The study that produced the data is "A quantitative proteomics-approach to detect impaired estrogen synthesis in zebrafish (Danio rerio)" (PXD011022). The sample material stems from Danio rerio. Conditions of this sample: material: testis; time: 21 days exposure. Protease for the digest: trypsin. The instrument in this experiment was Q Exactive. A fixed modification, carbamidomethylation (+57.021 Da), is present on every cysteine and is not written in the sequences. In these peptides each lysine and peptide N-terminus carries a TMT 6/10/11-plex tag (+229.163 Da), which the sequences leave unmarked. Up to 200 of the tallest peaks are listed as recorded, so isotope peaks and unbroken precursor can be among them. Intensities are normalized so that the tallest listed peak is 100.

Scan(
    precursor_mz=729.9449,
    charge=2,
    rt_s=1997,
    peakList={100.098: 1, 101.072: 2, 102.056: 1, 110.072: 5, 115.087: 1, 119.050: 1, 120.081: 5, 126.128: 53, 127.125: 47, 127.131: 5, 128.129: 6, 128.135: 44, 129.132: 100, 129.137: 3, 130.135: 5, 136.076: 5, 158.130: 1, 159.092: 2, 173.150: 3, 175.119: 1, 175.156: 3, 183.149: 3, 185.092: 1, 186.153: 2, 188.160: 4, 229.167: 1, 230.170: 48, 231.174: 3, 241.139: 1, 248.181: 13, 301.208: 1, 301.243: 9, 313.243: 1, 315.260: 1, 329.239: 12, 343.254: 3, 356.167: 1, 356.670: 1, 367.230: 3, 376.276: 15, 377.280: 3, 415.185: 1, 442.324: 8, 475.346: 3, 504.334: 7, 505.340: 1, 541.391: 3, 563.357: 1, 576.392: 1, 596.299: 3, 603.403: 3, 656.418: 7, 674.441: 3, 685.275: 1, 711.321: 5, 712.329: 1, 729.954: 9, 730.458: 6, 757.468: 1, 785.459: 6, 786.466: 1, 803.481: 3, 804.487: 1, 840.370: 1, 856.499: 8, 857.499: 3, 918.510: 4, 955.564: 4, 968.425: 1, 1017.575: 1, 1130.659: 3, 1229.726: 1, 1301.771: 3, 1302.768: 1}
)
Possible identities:
  VLVDEAVQK (confidence 99%)
Modified residues: only the fixed ones; Calculated mass: 1457.8859 Da; Intensity explained: 83%; Cleavages seen: 8 of 8; Observed mass: 1457.875 Da; Residues whose order the peaks leave open: none
Labelled peaks: 129.13 is tag reporter | 126.13 is tag reporter | 230.17 is tag ion | 127.13 is tag reporter | 128.14 is tag reporter | 376.28 is y1 | 329.24 is b1 | 729.95 is prec^2 | 301.24 is a1 | 856.50 is b6 | 442.32 is b2 | 656.42 is b4 | 504.33 is y2 | 730.46 is prec^2 M+1 | 128.13 is tag reporter | 785.46 is b5 | 130.14 is tag reporter | 127.13 is tag reporter | 955.56 is b7 | 918.51 is y6 | 231.17 is tag ion M+1 | 803.48 is y5 | 129.14 is tag reporter | 541.39 is b3 | 674.44 is y4 | 377.28 is y1 M+1 | 857.50 is b6 M+1 | 1130.66 is y8 | 603.40 is y3 | 101.07 is immonium Q | 786.47 is b5 M+1 | 102.06 is immonium E | 415.19 is int(VDEA) | 1017.58 is y7 | 757.47 is a5 | 505.34 is y2 M+1 | 804.49 is y5 M+1